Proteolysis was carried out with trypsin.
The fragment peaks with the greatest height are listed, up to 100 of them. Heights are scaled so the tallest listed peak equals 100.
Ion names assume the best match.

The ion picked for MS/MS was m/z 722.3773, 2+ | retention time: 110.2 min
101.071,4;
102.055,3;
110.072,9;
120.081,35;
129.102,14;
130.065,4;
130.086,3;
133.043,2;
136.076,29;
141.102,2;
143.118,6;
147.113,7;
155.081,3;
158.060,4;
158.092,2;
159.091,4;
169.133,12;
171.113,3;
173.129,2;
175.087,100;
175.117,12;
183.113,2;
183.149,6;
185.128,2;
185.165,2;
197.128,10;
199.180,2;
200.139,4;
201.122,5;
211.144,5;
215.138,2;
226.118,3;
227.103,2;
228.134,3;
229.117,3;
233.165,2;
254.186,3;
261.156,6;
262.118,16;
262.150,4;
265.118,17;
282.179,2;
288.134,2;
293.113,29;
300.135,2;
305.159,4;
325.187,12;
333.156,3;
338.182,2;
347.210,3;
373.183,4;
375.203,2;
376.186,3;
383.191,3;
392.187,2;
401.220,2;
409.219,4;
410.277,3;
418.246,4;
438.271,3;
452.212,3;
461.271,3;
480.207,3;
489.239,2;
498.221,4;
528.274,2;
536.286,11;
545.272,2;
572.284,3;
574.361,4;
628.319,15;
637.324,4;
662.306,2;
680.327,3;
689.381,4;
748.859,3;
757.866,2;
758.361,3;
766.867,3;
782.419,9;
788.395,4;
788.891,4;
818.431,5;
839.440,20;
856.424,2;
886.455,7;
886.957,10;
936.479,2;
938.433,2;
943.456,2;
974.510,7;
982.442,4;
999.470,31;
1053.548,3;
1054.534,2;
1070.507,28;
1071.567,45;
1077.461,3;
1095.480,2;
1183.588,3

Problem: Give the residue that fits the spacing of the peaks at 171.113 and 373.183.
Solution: The two peaks differ by 202.070; this matches tryptophan (W) with oxidation, residue mass 202.074.

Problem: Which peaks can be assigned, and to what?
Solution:
102.055 → immonium E
129.102 → y1-H2O
130.086 → y1-NH3
143.118 → a2
147.113 → y1
159.091 → immonium W
171.113 → b2
261.156 → y2
373.183 → b3
383.191 → int(PGVE)
461.271 → y4
498.221 → int(PGVED)
536.286 → y10 2+
574.361 → y5
628.319 → y11-H2O 2+
637.324 → y11 2+
689.381 → y6
818.431 → y7
974.510 → y9
1053.548 → y10-H2O
1054.534 → y10-NH3
1070.507 → b10
1071.567 → y10
1183.588 → b11

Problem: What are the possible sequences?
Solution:
#1 GLW[Oxidation]PGVEDLSLNK: very likely

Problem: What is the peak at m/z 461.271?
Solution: The signal at m/z 461.271 corresponds to y4, namely the last 4 residues (SLNK), charge 1+.

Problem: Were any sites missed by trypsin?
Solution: Zero missed sites.